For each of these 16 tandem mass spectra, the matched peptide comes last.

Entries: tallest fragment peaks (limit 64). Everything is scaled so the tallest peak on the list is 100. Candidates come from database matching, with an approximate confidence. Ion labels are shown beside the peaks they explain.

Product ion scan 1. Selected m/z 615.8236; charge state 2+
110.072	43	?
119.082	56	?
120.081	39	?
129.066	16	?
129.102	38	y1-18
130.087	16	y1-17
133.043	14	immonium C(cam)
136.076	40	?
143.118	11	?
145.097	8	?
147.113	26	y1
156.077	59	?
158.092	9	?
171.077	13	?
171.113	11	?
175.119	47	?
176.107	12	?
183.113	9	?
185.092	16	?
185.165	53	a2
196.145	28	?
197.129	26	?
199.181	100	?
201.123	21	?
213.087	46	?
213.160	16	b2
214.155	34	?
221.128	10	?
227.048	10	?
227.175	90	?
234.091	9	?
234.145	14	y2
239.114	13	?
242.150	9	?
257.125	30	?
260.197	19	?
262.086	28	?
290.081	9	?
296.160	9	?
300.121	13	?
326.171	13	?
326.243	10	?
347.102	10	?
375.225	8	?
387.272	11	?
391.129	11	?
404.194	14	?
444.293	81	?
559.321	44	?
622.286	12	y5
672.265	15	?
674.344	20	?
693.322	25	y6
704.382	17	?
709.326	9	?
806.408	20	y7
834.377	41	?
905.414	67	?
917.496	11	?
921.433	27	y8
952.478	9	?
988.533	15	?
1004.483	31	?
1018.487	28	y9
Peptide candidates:
- IVPDIAC[+57.0215]DISK: high

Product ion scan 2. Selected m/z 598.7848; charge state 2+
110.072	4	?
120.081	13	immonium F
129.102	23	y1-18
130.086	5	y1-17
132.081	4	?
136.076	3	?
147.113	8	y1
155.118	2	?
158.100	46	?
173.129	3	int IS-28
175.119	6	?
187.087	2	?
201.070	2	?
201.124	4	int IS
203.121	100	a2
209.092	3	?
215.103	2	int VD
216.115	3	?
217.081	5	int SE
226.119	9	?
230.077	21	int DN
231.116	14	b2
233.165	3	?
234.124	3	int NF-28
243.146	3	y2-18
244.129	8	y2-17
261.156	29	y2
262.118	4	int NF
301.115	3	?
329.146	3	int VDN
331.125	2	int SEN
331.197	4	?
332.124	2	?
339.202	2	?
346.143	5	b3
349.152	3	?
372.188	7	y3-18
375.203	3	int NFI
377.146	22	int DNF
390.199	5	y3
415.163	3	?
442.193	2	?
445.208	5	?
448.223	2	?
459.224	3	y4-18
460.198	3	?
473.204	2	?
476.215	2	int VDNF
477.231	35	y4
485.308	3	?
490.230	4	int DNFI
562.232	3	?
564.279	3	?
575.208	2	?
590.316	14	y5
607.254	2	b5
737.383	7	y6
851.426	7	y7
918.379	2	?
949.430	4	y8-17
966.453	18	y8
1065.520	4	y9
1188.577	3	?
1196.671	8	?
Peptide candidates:
- MVDNFISENK: very high

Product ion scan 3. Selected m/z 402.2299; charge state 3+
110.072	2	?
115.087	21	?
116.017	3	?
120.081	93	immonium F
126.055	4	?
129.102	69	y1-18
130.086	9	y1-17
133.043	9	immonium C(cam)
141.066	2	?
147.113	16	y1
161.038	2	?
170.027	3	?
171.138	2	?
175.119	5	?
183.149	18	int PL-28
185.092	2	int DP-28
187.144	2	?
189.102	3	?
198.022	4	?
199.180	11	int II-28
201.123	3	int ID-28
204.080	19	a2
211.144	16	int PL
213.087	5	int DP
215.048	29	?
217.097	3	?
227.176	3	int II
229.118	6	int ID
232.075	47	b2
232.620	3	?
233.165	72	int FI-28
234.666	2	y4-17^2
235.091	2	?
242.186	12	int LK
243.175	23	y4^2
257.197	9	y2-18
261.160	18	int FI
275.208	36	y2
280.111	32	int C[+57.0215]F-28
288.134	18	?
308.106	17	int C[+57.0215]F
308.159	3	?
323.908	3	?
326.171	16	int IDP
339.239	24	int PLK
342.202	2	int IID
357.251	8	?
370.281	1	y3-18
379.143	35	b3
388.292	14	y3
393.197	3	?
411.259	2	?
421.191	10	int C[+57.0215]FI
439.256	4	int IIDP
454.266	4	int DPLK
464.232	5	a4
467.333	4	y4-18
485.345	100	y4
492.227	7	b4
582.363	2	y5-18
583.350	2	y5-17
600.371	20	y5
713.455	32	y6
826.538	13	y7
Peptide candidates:
- AC[+57.0215]FIIDPLKK: very high

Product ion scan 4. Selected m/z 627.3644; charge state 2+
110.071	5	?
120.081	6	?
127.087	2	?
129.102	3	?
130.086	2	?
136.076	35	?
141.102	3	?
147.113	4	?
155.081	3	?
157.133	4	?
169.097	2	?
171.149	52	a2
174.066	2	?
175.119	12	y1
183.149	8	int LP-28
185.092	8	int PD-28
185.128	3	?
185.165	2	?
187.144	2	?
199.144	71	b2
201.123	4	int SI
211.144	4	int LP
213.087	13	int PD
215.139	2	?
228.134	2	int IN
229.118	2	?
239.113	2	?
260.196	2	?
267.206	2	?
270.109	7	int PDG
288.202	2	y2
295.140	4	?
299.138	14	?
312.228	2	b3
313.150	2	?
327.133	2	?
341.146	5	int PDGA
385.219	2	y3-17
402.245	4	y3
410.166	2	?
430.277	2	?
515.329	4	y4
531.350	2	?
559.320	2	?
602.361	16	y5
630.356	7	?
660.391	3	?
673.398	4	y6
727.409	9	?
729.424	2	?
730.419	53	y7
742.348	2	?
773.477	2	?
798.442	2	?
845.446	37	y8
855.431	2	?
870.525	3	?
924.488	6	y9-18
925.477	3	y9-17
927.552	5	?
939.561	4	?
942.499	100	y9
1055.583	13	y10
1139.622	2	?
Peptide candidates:
- VVLPDGASINIR: very high

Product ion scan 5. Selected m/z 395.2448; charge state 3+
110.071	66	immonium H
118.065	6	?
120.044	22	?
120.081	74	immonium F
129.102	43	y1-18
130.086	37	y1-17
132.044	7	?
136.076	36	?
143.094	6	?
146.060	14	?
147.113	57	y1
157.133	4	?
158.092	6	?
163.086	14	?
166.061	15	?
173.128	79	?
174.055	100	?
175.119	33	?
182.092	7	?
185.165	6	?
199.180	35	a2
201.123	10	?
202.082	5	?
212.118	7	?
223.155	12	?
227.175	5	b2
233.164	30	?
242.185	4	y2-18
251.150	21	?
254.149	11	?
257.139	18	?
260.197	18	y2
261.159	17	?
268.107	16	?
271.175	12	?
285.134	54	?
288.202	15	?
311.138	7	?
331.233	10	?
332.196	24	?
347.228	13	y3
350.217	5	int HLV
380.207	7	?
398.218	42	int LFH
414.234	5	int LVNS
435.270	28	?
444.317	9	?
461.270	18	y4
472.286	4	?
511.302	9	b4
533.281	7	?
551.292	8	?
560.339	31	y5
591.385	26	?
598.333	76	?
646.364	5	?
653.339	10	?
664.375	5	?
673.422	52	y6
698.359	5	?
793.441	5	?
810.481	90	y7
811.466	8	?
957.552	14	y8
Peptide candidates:
- LLFHLVNSLK: very high

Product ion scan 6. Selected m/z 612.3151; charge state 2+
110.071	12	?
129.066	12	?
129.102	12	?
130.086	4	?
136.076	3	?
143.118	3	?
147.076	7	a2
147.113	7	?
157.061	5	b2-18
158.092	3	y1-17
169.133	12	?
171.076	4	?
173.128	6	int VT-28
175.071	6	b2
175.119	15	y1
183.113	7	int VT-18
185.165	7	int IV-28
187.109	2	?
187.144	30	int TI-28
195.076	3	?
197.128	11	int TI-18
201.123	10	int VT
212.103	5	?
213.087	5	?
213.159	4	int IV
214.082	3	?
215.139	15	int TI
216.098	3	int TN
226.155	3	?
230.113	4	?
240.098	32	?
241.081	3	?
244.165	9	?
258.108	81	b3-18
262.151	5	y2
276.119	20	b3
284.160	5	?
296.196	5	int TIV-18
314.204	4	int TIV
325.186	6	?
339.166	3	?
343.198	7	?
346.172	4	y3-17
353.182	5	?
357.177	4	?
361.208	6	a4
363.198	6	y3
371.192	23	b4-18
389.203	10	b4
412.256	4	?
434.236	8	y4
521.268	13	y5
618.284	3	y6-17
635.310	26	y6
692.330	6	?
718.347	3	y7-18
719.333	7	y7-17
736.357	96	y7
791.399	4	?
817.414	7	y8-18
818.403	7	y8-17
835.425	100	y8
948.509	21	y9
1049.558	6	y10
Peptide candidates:
- SSTIVTNSATSR: very high

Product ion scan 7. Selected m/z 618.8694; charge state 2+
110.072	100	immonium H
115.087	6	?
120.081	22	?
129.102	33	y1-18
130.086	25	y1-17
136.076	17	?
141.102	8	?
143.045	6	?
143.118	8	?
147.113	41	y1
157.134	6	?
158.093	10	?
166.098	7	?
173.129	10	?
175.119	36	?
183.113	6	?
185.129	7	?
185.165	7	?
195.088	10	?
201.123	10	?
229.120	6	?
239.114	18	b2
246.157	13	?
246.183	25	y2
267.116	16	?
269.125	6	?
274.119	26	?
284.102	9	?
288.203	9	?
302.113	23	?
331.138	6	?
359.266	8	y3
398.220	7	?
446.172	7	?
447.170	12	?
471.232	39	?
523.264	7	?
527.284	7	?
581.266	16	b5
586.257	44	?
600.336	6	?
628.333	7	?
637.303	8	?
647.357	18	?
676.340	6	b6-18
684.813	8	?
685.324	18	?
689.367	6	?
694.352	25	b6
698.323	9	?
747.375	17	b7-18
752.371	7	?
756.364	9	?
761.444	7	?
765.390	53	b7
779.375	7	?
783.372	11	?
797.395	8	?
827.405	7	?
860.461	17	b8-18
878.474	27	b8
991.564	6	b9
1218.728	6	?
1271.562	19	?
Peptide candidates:
- HTDNILAIIVK: very high

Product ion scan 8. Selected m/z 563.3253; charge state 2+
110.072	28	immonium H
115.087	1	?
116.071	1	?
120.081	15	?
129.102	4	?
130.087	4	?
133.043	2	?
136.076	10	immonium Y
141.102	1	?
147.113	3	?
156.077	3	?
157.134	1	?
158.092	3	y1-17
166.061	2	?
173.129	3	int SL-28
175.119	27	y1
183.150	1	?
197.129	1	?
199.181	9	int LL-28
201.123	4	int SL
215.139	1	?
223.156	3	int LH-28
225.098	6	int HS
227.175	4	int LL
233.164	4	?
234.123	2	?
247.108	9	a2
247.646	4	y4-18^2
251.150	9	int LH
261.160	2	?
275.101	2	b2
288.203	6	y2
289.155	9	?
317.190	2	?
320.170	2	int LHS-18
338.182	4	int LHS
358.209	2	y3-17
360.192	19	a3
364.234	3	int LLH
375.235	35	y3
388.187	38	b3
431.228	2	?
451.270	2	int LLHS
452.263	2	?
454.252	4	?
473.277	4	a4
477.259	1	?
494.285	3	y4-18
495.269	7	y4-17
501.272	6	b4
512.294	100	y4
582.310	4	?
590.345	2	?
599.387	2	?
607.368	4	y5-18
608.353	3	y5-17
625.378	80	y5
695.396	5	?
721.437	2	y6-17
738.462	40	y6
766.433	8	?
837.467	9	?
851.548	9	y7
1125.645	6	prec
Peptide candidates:
- [-17.0265]-QYLLLHSLR: very high

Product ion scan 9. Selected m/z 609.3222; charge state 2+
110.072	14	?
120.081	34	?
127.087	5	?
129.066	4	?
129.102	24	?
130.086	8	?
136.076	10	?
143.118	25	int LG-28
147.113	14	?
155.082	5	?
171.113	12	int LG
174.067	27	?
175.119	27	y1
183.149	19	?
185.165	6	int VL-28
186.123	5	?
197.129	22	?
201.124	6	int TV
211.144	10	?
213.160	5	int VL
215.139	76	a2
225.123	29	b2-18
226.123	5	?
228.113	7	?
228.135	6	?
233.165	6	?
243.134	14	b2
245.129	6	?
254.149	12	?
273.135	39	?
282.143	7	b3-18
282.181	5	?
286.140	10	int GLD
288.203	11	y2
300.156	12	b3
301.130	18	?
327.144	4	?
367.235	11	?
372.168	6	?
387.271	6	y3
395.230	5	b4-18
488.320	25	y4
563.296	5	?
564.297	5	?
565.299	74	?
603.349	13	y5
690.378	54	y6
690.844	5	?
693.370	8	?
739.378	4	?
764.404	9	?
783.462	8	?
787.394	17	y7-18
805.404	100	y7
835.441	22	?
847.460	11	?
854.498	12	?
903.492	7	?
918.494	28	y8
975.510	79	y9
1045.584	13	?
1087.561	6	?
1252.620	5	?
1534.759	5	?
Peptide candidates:
- ELGLDSDTVLR: very high

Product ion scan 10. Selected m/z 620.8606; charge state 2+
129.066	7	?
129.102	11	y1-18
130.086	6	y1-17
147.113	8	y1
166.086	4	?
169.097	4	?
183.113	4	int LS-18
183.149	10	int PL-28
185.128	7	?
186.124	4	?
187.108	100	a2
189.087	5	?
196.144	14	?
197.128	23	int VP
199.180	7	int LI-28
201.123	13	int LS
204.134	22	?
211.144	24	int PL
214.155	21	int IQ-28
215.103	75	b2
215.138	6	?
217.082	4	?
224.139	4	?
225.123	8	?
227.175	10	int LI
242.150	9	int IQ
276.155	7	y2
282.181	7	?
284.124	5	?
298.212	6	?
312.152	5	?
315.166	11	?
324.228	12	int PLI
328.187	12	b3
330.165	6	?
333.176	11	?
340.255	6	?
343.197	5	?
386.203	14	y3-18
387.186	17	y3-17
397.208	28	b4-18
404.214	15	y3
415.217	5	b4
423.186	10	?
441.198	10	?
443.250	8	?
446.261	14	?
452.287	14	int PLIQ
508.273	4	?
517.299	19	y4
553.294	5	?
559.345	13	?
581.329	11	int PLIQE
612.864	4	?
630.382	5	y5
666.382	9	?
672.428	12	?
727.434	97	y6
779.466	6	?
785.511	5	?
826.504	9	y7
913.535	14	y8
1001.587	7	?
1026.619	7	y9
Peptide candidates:
- DVLSVPLIQEK: very high

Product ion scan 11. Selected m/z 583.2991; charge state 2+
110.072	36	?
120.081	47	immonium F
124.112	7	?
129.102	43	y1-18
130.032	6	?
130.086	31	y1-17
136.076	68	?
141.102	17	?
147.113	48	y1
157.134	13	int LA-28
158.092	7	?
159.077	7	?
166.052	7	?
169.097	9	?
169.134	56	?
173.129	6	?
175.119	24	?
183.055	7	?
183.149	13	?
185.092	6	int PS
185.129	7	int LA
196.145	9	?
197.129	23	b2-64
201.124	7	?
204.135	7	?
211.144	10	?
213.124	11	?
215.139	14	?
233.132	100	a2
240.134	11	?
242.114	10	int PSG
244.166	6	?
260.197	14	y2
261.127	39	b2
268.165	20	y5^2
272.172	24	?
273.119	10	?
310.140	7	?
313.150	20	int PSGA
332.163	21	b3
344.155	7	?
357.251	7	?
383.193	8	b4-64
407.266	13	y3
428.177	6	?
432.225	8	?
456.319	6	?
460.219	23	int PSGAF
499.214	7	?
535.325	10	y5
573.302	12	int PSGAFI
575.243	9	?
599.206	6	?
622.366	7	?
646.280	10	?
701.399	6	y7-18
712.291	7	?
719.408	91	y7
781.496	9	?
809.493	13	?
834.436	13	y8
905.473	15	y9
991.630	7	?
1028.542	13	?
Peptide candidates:
- M[+15.9949]LADPSGAFIK: very high

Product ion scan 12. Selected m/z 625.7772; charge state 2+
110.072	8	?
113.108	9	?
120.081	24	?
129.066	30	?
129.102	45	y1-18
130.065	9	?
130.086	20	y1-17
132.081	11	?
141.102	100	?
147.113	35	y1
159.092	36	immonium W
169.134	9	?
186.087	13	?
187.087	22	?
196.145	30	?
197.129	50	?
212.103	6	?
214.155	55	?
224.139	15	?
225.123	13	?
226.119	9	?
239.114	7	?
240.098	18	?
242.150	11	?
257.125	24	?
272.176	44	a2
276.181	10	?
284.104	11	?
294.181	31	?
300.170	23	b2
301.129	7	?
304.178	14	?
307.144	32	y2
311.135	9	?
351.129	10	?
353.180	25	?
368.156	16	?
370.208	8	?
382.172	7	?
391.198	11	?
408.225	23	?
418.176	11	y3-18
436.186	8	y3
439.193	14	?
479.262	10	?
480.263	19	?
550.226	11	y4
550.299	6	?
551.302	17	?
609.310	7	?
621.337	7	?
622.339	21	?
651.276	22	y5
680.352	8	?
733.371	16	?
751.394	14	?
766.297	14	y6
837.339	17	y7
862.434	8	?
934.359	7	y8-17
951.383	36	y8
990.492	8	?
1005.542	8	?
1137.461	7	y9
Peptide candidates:
- IWNADTNEC[+57.0215]K: very high

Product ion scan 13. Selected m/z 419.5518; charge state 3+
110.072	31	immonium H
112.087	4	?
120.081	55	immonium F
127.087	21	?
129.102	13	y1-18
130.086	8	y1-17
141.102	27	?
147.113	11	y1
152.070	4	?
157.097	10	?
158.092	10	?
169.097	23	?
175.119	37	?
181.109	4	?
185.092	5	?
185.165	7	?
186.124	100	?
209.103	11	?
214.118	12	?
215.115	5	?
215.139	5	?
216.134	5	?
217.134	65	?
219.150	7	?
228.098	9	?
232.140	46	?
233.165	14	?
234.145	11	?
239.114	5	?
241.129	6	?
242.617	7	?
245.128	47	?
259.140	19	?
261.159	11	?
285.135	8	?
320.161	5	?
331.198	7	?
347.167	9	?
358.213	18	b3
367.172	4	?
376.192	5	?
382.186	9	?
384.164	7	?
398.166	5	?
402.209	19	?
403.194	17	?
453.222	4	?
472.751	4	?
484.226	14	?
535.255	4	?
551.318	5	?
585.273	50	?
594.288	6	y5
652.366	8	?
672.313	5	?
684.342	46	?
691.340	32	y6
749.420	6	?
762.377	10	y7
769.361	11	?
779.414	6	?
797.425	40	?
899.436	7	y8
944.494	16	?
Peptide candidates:
- LPFHAPGENFK: very high

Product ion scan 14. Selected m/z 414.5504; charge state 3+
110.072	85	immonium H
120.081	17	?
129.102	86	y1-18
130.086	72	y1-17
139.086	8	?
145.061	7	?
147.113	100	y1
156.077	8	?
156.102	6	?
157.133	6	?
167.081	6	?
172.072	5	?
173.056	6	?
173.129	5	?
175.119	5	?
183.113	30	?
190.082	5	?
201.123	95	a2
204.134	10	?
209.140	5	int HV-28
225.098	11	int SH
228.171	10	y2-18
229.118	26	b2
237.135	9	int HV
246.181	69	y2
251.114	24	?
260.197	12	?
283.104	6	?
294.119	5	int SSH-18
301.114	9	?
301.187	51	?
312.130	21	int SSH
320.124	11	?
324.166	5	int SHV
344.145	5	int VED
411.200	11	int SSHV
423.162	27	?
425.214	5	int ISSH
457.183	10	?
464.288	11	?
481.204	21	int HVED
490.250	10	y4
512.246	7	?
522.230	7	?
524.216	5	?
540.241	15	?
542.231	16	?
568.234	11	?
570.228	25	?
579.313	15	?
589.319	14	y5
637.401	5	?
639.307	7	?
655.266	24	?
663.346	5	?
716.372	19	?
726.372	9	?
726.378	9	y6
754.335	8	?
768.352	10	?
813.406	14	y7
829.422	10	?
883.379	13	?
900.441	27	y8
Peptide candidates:
- LDISSHVEDVK: very high

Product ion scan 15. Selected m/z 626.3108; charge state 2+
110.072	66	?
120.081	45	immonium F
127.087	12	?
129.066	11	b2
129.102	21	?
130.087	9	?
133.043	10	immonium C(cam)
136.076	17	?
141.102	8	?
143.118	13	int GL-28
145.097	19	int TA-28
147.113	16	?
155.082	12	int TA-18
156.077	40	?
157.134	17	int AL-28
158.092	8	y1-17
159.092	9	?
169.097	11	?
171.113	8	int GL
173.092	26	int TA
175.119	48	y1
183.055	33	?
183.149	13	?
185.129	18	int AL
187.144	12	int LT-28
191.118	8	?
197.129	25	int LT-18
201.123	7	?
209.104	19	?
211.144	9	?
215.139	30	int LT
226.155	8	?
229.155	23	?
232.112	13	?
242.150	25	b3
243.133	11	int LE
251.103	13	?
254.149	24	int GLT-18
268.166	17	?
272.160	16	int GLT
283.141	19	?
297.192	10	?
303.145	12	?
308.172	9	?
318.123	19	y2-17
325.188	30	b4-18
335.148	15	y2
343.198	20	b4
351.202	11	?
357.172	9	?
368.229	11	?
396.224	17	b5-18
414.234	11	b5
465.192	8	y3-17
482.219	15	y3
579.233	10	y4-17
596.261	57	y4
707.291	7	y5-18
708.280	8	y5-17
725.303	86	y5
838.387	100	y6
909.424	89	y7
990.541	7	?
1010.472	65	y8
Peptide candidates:
- AGLTALENFC[+57.0215]R: very high

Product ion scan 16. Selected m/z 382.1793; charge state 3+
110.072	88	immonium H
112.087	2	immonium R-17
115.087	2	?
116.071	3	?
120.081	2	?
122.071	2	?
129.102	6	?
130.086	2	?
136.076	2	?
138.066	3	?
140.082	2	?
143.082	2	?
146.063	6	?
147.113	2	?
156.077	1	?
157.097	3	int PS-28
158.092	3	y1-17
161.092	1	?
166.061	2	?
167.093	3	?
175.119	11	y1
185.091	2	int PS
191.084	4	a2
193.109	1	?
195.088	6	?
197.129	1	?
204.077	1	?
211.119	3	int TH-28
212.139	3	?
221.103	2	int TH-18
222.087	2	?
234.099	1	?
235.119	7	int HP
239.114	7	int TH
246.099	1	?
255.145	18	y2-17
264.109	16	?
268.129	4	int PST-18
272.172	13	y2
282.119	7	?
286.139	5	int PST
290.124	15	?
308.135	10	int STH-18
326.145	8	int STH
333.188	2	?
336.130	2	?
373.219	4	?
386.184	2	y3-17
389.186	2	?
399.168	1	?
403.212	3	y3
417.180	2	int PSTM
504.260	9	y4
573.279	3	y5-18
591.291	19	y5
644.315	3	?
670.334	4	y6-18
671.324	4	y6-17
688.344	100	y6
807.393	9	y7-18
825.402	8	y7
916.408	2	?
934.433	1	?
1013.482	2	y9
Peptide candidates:
- MSTHPSTMPR: very high

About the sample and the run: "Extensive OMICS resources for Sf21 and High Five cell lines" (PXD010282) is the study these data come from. The study's record names Spodoptera frugiperda and Trichoplusia ni. Enzyme used for proteolysis: trypsin. Where isotope peaks gave a fragment's charge, it was converted to its singly charged m/z.